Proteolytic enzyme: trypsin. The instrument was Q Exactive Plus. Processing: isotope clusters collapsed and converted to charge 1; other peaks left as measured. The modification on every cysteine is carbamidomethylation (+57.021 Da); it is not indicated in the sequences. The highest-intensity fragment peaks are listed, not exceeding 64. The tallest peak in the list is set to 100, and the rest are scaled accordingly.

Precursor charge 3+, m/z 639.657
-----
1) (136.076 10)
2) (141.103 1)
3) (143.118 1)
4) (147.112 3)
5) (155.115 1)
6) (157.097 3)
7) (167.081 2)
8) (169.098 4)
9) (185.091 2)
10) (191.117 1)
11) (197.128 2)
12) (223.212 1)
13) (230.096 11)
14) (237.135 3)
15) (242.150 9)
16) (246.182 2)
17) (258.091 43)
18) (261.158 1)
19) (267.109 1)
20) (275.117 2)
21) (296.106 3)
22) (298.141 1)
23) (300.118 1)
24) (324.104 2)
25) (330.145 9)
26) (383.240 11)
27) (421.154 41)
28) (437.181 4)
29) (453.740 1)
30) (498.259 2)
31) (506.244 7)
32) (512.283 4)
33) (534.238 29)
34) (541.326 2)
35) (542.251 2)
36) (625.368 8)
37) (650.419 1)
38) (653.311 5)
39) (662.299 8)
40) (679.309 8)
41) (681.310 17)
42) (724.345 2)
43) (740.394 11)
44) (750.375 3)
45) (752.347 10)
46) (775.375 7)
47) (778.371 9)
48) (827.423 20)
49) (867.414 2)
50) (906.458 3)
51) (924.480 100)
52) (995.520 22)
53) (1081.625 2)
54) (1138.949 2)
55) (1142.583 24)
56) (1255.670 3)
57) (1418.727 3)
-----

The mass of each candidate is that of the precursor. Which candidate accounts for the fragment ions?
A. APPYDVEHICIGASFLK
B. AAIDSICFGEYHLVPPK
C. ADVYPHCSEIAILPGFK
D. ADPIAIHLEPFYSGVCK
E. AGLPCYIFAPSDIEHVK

E
Matched b and y ions per candidate: 2 for A, 1 for B, 1 for C, 1 for D and 16 for E.

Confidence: 99%
Interpreted peaks: {"y1 +K": 147.11, "y2 +V": 246.18, "y3 +H": 383.24, "y4 +E": 512.28, "y5 +I": 625.37, "y6 +D": 740.39, "y7 +S": 827.42, "y8 +P": 924.48, "y9 +A": 995.52, "y9 2+": 498.26, "y10 +F": 1142.58, "y11 +I": 1255.67, "y12 +Y": 1418.73, "b3 +AGL": 242.15, "b6 +PCY": 662.30, "b7 +I": 775.38, "y8-H2O": 906.46, "y8-H2O 2+": 453.74, "int(AP-CO)": 141.10, "int(PS-CO)": 157.10, "int(PS-H2O)": 167.08, "int(AP)": 169.10, "int(PS)": 185.09, "int(PC-CO)": 230.10, "int(HV)": 237.14, "int(PC)": 258.09, "int(IF)": 261.16, "int(EH)": 267.11, "int(CY-CO)": 296.11, "int(PSD)": 300.12, "int(CY)": 324.10, "int(PCY)": 421.15, "int(LPCY)": 534.24, "int(PSDIEH)": 679.31, "int(PCYIF)": 681.31, "int(PCYIFA)": 752.35, "immonium Y": 136.08}